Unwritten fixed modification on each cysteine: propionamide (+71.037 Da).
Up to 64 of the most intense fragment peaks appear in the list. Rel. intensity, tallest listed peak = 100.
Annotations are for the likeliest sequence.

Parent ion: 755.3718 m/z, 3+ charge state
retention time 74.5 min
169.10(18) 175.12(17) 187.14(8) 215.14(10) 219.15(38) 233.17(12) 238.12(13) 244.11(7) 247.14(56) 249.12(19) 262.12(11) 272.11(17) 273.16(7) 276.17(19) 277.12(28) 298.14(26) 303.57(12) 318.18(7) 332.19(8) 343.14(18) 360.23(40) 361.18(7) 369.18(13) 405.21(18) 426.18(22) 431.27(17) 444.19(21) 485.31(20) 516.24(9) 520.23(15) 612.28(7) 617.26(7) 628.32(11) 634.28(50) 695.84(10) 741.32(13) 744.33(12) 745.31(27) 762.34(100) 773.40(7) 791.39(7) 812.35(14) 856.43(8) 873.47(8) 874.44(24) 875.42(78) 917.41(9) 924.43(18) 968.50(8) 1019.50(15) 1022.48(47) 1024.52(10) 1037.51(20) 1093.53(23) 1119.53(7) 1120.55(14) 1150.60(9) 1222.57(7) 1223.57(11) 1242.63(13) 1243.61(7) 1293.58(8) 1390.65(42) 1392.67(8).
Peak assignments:
- 175.12: y1 +R
- 276.17: y2 +T
- 405.21: y3 +E
- 520.23: y4 +D
- 634.28: y5 +N
- 762.34: y6 +Q
- 875.42: y7 +I
- 1022.48: y8 +F
- 1093.53: y9 +A
- 1222.57: y10 +E
- 1390.65: y12 +PA
- 695.84: y12²⁺
- 917.41: y16²⁺
- 247.14: b2 +FV
- 360.23: b3 +L
- 431.27: b4 +A
- 773.40: b7 +PCA
- 874.44: b8 +T
- 1242.63: b12
- 617.26: y5-NH3
- 744.33: y6-H2O
- 745.31: y6-NH3
- 856.43: b8-H2O
- 1024.52: b10-H2O
- 219.15: a2
- 169.10: int(AP)
- 244.11: int(PC-CO)
- 272.11: int(PC)
- 298.14: int(PAE)
- 332.19: int(AFI)
- 343.14: int(APC)
- 369.18: int(PAEA)
- 444.19: int(PCAT)
- 516.24: int(PAEAF)
- 612.28: int(PCATPA)
- 1223.57: y10 M+1
Match: FVLAPCATPAEAFIQNDETR
Confidence: 99%
Not ruled out: nothing close
Modifications: only the fixed ones | Share of listed intensity explained: 71% | Cleavages seen: 15 of 19 | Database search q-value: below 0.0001 | Stretches of unproven order: F1-V2, P5-A7, P9-A10
Probably mixed in: GGFVLLDGETFEVK (2+, m/z 755.89): b3 262.12, b4 361.18, y8 924.43, y9 1037.51, y10 1150.60

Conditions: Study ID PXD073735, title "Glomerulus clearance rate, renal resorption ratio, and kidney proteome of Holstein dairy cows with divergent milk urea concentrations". Taxon: Bos taurus. The sample: strain: German Holstein; material: kidney cortex and medulla; medium: total mixed ration, 15% crude protein. The proteins underwent trypsin digestion. MS/MS acquired on Q Exactive HF.